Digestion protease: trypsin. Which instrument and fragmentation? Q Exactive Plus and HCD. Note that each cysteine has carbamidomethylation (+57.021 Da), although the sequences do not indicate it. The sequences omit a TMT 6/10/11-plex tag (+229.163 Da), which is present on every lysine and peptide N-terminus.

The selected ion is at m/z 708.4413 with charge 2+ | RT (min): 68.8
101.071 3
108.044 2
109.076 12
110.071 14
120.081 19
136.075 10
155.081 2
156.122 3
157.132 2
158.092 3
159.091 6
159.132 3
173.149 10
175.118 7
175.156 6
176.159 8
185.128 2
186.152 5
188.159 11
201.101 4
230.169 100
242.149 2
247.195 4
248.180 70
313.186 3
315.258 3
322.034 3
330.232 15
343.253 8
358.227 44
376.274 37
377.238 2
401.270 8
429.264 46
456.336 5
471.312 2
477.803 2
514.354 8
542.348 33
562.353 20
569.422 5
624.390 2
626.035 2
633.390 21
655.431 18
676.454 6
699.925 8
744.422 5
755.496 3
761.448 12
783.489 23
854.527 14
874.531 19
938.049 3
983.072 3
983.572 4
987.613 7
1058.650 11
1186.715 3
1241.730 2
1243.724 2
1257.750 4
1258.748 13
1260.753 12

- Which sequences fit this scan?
  QAILQAWK
Match probability: 99%

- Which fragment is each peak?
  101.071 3 imm(Q)
108.044 2 ?
109.076 12 ?
110.071 14 ?
120.081 19 ?
136.075 10 ?
155.081 2 ?
156.122 3 ?
157.132 2 int. AI-CO
158.092 3 ?
159.091 6 imm(W)
159.132 3 ?
173.149 10 ?
175.118 7 ?
175.156 6 ?
176.159 8 ?
185.128 2 int. AI
186.152 5 ?
188.159 11 ?
201.101 4 ?
230.169 100 whole tag
242.149 2 int. LQ
247.195 4 ?
248.180 70 ?
313.186 3 int. LQA
315.258 3 ?
322.034 3 ?
330.232 15 a1
343.253 8 ?
358.227 44 b1
376.274 37 y1
377.238 2 ?
401.270 8 a2
429.264 46 b2
456.336 5 ?
471.312 2 ?
477.803 2 ?
514.354 8 a3
542.348 33 b3
562.353 20 y2
569.422 5 ?
624.390 2 ?
626.035 2 ?
633.390 21 y3
655.431 18 b4
676.454 6 ?
699.925 8 precursor-NH3++
744.422 5 y4-NH3
755.496 3 a5
761.448 12 y4
783.489 23 b5
854.527 14 b6
874.531 19 y5
938.049 3 ?
983.072 3 ?
983.572 4 ?
987.613 7 y6
1058.650 11 y7
1186.715 3 ?
1241.730 2 ?
1243.724 2 ?
1257.750 4 ?
1258.748 13 ?
1260.753 12 ?

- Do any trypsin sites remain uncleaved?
  No.

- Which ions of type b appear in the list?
  b1, b2, b3, b4, b5 and b6.

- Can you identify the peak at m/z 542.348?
  The m/z 542.348 peak is b3, meaning the first 3 residues (QAI), charge 1+.